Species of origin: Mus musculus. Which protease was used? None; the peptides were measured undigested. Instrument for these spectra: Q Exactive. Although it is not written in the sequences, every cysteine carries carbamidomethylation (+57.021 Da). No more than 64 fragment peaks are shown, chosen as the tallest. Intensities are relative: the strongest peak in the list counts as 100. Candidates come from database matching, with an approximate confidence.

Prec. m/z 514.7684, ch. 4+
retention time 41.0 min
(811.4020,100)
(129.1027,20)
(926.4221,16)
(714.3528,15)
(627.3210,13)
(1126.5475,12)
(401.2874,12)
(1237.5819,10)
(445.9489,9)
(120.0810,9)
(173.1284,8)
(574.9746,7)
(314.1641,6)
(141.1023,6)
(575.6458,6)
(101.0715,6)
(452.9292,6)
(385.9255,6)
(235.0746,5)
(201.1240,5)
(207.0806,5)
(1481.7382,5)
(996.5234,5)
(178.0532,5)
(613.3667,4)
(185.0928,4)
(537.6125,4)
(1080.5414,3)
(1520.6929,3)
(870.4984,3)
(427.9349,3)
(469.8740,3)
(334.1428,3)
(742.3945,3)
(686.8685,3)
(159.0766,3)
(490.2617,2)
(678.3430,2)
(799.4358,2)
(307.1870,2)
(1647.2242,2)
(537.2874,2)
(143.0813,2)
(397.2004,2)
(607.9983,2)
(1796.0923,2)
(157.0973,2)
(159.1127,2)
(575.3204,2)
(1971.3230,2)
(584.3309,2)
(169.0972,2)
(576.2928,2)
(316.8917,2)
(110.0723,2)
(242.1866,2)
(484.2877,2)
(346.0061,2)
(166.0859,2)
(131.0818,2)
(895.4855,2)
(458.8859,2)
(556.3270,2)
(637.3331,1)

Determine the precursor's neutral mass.
The value is 2055.044 Da, the product of (m/z − 1.00728) and 4.

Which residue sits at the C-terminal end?
Aspartate, i.e. D.

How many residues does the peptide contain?
A total of 18 residues.

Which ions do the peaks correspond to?
y4 490.2617, y5 627.3210, y5^2 314.1641, y6 714.3528, y7 811.4020, y10 1126.5475, y13 1481.7382, y16^3 607.9983, b2 235.0746, b3 334.1428, b5 575.3204, b15^3 574.9746, y7-H2O^2 397.2004, y11-NH3 1237.5819, a2 207.0806, int PS-CO 157.0973, int SL-CO 173.1284, int PS 185.0928, int SL 201.1240, int LK 242.1866, int KNLQ 484.2877, Q immonium 101.0715, H immonium 110.0723

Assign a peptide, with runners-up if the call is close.
#1 M(+15.99)SVLKNLQSLDPSHRISD (99%)

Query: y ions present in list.
y4, y5, y6, y7, y10, y13 and y16.

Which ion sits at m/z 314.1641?
The m/z 314.1641 peak is y5^2, meaning the last 5 residues (HRISD), charge 2+.

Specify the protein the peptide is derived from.
Cholecystokinin (Cck, P09240), residues 77 to 94.